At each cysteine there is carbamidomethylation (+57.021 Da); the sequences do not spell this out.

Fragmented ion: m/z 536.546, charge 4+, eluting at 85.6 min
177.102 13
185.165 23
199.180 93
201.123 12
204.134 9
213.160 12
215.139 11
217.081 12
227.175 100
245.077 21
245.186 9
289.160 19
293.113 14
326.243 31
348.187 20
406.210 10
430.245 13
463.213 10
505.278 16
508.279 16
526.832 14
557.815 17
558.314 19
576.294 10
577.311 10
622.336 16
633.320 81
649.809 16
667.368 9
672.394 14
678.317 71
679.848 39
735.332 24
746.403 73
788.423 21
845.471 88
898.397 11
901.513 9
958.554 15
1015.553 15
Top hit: LKLESTLDEVNLNLEREK
Est. probability: 90%
Mods: none
Intensity explained: 16%
Cleavages seen: 7 of 17
Protein match: Myosin motor domain-containing protein (NEMVEDRAFT_v1g60683, A7RUF8)
Organism: Nematostella vectensis
Order taken from the database: L1-T6, N13-K18
What each peak is:
y8^2 508.279
y9^2 557.815
y9^2 iso1 558.314
y10^2 622.336
b6 672.394
y11^2 679.848
y6 788.423
y7 901.513
y8 1015.553

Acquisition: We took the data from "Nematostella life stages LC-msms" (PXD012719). Taxonomy: Nematostella vectensis. Proteolysis: trypsin. Fragmentation by HCD; spectra measured on Q Exactive.